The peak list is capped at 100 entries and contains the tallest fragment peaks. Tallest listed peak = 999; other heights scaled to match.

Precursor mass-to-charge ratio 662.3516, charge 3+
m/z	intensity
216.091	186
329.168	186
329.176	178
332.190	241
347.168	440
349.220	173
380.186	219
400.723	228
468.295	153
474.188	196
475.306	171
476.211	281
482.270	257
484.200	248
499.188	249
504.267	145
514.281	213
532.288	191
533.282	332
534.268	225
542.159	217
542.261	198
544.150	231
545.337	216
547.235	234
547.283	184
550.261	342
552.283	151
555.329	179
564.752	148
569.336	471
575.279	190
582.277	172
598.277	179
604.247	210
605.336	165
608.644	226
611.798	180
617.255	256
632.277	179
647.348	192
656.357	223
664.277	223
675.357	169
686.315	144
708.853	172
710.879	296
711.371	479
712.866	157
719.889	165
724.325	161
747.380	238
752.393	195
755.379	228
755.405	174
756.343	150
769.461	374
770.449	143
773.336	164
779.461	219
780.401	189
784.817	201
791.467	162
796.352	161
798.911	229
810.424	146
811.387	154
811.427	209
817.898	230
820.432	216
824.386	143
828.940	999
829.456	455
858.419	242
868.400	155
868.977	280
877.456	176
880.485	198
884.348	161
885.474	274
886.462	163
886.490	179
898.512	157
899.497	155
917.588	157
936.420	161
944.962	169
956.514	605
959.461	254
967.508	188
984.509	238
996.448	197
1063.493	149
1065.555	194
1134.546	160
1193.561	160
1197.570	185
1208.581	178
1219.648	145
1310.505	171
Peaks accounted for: y4 = 468.295 | y5 +T = 569.336 | y7 +SI = 769.461 | y8 +E = 898.512 | y13++ = 719.889 | y14++ +A = 755.405 | y15++ +F = 828.940 | y16++ +L = 885.474 | b3 +(+57.02)-SAL = 329.176 | b5 +FA = 547.283 | b6 +Q = 675.357 | y8-H2O = 880.485 | y10-H2O = 1065.555 | y10-H2O++ = 533.282 | y12-NH3++ = 647.348 | y13-H2O++ = 710.879 | y13-NH3++ = 711.371 | y15-NH3++ = 820.432 | prec-H2O+++ = 656.357
Likeliest peptide: (+57.02)-SALFAQINQGESITHALK (confidence 0.70); anything else (confidence 0.30)
Measured neutral mass: 1984.033 Da

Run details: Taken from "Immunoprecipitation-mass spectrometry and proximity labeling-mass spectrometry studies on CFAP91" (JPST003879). Organism: Mus musculus. Conditions of this sample: method: nanoLC-MS/MS, timsTOF Pro. Digestion protease: trypsin.